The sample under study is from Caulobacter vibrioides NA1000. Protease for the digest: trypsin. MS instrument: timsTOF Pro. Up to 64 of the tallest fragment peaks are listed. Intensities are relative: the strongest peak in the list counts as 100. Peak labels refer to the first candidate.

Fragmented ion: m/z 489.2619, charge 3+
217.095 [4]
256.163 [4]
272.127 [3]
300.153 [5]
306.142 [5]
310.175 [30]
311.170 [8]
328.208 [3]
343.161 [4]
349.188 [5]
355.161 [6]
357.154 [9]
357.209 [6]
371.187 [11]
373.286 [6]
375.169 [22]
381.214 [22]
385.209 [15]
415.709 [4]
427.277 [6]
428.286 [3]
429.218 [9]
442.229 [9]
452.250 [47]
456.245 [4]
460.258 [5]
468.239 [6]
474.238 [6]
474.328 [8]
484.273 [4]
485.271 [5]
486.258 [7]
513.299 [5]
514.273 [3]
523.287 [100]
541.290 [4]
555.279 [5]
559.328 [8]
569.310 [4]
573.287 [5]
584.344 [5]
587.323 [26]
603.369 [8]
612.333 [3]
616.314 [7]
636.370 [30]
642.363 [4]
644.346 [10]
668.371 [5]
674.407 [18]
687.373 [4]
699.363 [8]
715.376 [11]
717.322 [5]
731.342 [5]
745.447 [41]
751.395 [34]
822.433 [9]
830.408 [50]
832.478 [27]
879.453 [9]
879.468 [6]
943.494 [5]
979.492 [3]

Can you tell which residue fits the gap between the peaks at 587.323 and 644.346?
The separation is 57.023, consistent with glycine (G) at residue mass 57.021.

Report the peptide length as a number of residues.
The peptide has 14 residues.

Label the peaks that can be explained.
523.287 (y5); 830.408 (b8); 452.250 (y4); 751.395 (y7); 636.370 (y6); 310.175 (y2); 587.323 (b5); 375.169 (b3); 381.214 (y3); 385.209 (int(DLVG)); 715.376 (b7); 644.346 (b6); 879.453 (y9); 822.433 (y8); 357.154 (b3-H2O); 559.328 (a5); 300.153 (int(ADI)); 306.142 (int(AAY)); 349.188 (b7-H2O²⁺); 943.494 (b9); 343.161 (int(VGAD)); 569.310 (b5-H2O); 415.709 (b8²⁺)

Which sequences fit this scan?
MKDLVGADIAAAYK - 99%

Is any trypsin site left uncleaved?
Yes: after K2 (1 in all).

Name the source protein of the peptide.
Polyribonucleotide nucleotidyltransferase (pnp, B8GWZ0), residues 245 to 258.

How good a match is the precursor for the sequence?
Error in ppm: -0.5 (calculated m/z 489.2622).

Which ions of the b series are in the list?
b3, b5, b6, b7, b8 and b9.